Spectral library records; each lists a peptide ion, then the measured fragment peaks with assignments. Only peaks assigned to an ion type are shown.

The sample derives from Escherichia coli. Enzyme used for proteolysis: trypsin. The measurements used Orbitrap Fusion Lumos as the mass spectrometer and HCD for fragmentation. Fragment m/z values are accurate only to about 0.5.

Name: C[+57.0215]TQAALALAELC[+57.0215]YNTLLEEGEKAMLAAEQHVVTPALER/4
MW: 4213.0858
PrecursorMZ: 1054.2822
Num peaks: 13
133.02 8 a(1)+
136.08 100 Y immonium
175.07 11 y(1)+
390.15 12 b(3)+
461.13 18 b(4)+
645.35 8 b(6)+
716.26 8 b(7)+
785.30 38 y(7)+
786.23 20 y(7)+ M+1
829.38 7 b(8)+
884.48 17 y(8)+
885.34 10 y(8)+ M+1
1149.57 7 y(10)+
Match confidence: secure, 99%